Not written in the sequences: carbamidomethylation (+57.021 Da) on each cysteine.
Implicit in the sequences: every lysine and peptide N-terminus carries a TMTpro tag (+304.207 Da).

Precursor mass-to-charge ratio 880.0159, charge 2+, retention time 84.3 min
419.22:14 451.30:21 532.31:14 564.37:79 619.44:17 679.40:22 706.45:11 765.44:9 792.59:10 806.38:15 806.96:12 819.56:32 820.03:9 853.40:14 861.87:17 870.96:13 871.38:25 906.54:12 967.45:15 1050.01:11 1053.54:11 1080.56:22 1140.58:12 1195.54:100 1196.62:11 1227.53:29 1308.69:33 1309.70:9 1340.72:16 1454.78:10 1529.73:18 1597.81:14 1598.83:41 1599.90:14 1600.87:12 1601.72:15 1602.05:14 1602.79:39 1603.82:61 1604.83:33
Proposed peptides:
1. NLSSFNLDLK	very high
Molecular formula: C67[13C]14H133N15[15N]4O23; Calculated mass: 1758.0173 Da; Precursor error: -0.0 ppm; Bonds covered: 9 of 9; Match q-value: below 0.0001; Protein match: Aminopeptidase N (KY5_3692c, A0A291QA87); Residues: 84-93; Organism: Streptomyces formicae; Neutral mass: 1758.017 Da; Order not shown by the fragments: none
What each peak is: y1 at 451.30, y2 at 564.37, y3 at 679.40, y4 at 792.59, y5 at 906.54, y6 at 1053.54, y7 at 1140.58, y8 at 1227.53, y9 at 1340.72, b1 at 419.22, b2 at 532.31, b3 at 619.44, b4 at 706.45, b5 at 853.40, b6 at 967.45, b7 at 1080.56, b8 at 1195.54, b9 at 1308.69, parent-H2O++ at 870.96, b8 isotope at 1196.62, b9 isotope at 1309.70

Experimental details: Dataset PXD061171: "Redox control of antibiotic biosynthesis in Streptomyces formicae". The material is from Streptomyces formicae. Sample conditions: material: whole-cell biomass; medium: SFM agar; time: 5 days growth. Digested with trypsin. The instrument in this experiment was Orbitrap Eclipse; ions were fragmented by CID. Fragments were measured at unit resolution, so match them within 0.5 m/z.